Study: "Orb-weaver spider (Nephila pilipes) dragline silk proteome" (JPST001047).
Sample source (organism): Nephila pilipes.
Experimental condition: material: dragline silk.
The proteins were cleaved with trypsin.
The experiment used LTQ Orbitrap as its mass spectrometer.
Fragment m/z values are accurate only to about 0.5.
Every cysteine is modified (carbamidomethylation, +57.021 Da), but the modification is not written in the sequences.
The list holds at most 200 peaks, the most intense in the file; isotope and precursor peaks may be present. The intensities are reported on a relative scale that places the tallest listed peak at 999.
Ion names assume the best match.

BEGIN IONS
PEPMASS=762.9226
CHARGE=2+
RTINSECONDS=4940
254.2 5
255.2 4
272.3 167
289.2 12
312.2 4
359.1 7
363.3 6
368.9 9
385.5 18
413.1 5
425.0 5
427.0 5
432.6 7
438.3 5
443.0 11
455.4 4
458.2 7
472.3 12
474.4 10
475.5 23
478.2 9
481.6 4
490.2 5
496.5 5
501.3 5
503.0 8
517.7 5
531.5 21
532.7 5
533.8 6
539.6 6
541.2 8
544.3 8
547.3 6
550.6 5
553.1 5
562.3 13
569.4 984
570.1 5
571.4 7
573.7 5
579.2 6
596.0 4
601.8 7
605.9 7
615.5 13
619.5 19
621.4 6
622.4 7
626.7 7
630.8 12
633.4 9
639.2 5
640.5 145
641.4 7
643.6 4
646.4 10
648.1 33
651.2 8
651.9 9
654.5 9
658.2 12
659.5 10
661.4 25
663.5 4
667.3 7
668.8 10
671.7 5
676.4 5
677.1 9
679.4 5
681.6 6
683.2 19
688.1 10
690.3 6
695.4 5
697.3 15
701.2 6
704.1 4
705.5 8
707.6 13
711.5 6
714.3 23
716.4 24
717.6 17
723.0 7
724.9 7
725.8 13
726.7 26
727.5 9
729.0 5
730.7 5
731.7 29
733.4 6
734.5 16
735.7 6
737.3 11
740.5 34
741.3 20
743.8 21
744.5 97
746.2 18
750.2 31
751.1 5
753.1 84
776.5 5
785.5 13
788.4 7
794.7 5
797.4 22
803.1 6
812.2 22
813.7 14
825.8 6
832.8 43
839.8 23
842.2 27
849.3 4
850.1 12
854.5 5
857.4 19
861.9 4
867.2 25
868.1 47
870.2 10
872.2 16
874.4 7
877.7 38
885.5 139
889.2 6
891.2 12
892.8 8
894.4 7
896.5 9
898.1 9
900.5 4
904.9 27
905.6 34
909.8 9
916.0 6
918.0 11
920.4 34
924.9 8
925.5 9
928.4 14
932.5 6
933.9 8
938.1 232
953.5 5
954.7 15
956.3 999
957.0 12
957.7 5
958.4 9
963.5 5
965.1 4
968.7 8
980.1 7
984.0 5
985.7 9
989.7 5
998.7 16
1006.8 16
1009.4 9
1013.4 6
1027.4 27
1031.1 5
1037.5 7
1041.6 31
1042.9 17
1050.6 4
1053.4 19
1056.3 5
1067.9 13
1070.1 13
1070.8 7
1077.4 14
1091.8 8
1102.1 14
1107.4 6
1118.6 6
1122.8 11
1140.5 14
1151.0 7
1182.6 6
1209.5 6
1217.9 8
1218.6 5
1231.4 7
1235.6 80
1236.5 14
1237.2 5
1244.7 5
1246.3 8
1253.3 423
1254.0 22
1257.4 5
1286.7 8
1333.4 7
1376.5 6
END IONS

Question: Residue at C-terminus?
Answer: R (arginine).

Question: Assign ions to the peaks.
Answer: {"272.3": "y2 +PR", "569.4": "y5 +PSI", "640.5": "y6 +A", "885.5": "b9", "956.3": "b10 +A", "1253.3": "b13 +PSI", "1235.6": "b13-18", "744.5": "a8", "641.4": "y6 13C", "1236.5": "b13-18 13C"}

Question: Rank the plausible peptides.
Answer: SAAEVISNLAPSIPR
Reliability: confident, 99%
Competing matches: none found

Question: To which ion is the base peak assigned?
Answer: The peak at m/z 956.3 is the ion b10, which here means the first 10 residues (SAAEVISNLA), charge 1+.